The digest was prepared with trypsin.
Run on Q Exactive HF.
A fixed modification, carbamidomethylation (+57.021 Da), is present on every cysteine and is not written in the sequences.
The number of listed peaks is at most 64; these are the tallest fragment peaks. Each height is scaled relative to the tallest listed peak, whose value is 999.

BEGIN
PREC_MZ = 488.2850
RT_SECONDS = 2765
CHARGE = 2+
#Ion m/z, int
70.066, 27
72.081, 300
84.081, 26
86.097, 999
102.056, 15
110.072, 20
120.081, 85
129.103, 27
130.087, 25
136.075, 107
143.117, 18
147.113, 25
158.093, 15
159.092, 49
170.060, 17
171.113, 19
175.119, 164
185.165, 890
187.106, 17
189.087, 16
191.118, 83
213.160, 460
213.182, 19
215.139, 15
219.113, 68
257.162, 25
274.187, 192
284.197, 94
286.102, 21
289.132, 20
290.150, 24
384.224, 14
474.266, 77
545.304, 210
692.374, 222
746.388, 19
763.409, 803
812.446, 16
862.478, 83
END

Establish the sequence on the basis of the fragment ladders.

The precursor, m/z 488.2850 with charge state 2+, has neutral mass 974.555 Da.

y series | from C-terminus | start H2O + H+ (19.018):
y1 175.119: +156.101 = R
y2 274.187: +99.068 = V
y4 474.266: +200.079 = a mass that would fit A + E
y5 545.304: +71.038 = A
y6 692.374: +147.070 = F
y7 763.409: +71.035 = A
y8 862.478: +99.069 = V
MH+ - last y ion: 113.08 = L/I

b series read N-terminus first; origin at a proton (1.007):
b2 213.160: +212.153 = a mass that would fit L/I + V
b3 284.197: +71.037 = A

The steps fix LVAFA<200.079>VR, where a mass stands for residues that they leave open. Each L may be isoleucine.

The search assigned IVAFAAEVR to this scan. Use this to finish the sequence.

200.079: AE, 200.080 by calculation
Total: 974.555 Da calculated, 974.555 Da from the precursor.

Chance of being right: 0.99
Peak annotations: 72.081 (Imm-V), 86.097 (Imm-L/I), 102.056 (Imm-E), 120.081 (Imm-F), 143.117 (VA-CO internal), 158.093 (y1-NH3), 171.113 (VA internal), 175.119 (y1), 185.165 (a2), 191.118 (AF-CO internal), 213.160 (b2), 219.113 (AF internal), 257.162 (y2-NH3), 274.187 (y2), 284.197 (b3), 290.150 (AFA internal), 474.266 (y4), 545.304 (y5), 692.374 (y6), 746.388 (y7-NH3), 763.409 (y7), 862.478 (y8)